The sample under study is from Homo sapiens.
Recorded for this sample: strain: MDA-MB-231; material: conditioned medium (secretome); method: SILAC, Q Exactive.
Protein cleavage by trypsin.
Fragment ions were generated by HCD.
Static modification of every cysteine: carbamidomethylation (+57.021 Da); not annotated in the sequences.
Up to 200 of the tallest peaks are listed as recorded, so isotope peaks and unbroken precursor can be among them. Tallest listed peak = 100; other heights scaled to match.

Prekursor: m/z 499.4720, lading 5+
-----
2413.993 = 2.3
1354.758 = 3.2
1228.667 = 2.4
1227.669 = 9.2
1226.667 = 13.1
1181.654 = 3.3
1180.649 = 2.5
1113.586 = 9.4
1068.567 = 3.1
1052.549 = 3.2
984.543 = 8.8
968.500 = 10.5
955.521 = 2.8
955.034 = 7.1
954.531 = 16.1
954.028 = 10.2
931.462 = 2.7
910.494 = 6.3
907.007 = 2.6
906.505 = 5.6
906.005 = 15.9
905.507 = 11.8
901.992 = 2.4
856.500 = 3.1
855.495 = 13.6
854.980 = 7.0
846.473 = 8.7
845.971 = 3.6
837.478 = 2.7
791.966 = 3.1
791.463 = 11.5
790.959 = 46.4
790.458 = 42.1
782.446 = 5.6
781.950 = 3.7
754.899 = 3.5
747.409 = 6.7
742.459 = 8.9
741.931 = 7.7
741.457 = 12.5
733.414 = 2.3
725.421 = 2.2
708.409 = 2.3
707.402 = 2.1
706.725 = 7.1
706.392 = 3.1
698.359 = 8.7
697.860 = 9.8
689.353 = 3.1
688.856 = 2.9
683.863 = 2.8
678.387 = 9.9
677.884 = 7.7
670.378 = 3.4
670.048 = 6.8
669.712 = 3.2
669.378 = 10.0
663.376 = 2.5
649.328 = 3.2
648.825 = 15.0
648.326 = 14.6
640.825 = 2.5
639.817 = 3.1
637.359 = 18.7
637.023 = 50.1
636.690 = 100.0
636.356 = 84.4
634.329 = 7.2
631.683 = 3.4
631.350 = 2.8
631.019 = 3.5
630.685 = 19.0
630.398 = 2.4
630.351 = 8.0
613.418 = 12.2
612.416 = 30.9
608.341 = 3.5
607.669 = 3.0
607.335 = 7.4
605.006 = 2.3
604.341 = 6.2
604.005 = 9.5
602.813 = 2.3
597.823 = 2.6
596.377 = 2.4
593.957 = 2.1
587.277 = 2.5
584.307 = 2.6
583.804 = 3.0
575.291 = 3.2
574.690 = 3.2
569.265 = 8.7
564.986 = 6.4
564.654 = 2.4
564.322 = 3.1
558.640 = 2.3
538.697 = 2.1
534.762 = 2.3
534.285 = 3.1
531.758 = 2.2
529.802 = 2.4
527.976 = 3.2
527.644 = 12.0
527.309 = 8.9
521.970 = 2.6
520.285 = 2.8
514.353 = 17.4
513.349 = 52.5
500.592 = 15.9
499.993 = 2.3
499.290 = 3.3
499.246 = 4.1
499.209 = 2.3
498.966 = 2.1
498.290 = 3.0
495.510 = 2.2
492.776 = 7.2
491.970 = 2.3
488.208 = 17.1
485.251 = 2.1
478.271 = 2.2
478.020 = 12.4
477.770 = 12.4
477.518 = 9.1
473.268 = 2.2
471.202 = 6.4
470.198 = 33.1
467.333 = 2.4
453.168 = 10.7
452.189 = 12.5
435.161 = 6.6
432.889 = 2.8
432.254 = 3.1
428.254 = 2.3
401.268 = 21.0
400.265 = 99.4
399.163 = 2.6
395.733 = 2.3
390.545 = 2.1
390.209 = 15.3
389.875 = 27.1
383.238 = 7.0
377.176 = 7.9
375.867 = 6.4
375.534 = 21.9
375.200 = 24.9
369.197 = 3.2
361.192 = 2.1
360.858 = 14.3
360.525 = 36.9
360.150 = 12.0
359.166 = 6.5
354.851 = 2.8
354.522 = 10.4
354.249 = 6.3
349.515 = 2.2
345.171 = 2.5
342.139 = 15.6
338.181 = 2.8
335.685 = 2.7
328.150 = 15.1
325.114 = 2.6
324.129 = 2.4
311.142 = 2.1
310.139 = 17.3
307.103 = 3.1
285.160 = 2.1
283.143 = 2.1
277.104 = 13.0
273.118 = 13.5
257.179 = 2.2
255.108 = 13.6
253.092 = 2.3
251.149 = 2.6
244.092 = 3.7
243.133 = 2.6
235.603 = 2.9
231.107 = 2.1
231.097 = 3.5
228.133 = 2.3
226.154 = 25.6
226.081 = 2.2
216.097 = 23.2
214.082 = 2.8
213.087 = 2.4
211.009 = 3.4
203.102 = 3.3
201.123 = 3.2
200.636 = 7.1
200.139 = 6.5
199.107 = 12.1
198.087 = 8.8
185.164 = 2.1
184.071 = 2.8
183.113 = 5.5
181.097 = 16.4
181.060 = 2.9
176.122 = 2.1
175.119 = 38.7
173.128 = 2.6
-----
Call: AGSGSQVPTEPKKLEENEVIPKR
Match probability: 0.99
Calculated mass: 2492.3235 Da
Precursor error: +0.1 ppm
Order not shown by the fragments: A1-S3, P21-K22
Matched peaks: 636.690 [y(16)+++ 13C]; 400.265 [y(3)+]; 636.356 [y(16)+++]; 513.349 [y(4)+]; 637.023 [y(16)+++ 13C2]; 790.959 [y(13)++ 13C]; 790.458 [y(13)++]; 175.119 [y(1)+]; 470.198 [b(6)-H2O+]; 612.416 [y(5)+]; 226.154 [int PK]; 216.097 [b(3)+]; 401.268 [y(3)+ 13C]; 637.359 [y(16)+++ 13C3]; 514.353 [y(4)+ 13C]; 310.139 [int PTE-H2O]; 488.208 [b(6)+]; 181.097 [int PT-H2O]; 954.531 [y(16)++ 13C]; 906.005 [y(15)++ 13C]; 342.139 [b(5)-H2O+]; 328.150 [int PTE]; 255.108 [b(4)-H2O+]; 855.495 [y(7)+]; 273.118 [b(4)+]; 1226.667 [y(10)+]; 741.457 [y(6)+]; 613.418 [y(5)+ 13C]; 199.107 [int PT]; 527.644 [y(13)+++ 13C]; 360.150 [b(5)+]; 905.507 [y(15)++]; 791.463 [y(13)++ 13C2]; 954.028 [y(16)++]; 669.378 [y(17)+++]; 678.387 [y(11)++ 13C]; 604.005 [y(15)+++]; 1113.586 [y(9)+]; 1227.669 [y(10)+ 13C]; 742.459 [y(6)+ 13C]; 527.309 [y(13)+++]; 198.087 [b(3)-H2O+]; 984.543 [y(8)+]; 846.473 [y(14)-NH3++]; 569.265 [b(7)-H2O+]; 677.884 [y(11)++]; 741.931 [y(12)++]; 634.329 [b(13)++]; 492.776 [y(8)++]; 200.636 [y(3)++]; 955.034 [y(16)++ 13C2]; 383.238 [y(3)-NH3+]; 854.980 [y(14)++]; 670.048 [y(17)+++ 13C2]; 200.139 [int QV-CO]; 471.202 [b(6)-H2O+ 13C]; 354.249 [int PKK]; 604.341 [y(15)+++ 13C]; 782.446 [y(13)-NH3++ 13C]; 906.505 [y(15)++ 13C2]; 781.950 [y(13)-NH3++]; 244.092 [int EN]; 845.971 [y(14)-H2O++]; 231.097 [int TE]; 670.378 [y(17)+++ 13C3]; 203.102 [int TE-CO]; 669.712 [y(17)+++ 13C]; 527.976 [y(13)+++ 13C2]; 1354.758 [y(11)+]; 791.966 [y(13)++ 13C3]; 856.500 [y(7)+ 13C]; 243.133 [int LE]; 907.007 [y(15)++ 13C3]; 587.277 [b(7)+]; 596.377 [int PKKLE]; 467.333 [int PKKL]; 213.087 [int TE-H2O]; 1228.667 [y(10)+ 13C2]; 428.254 [y(7)++]; 228.133 [int QV]; 733.414 [y(12)-NH3++]; 725.421 [int PKKLEE]; 257.179 [y(4)++]; 226.081 [int EN-H2O]; 311.142 [int PTE-H2O 13C]; 176.122 [y(1)+ 13C]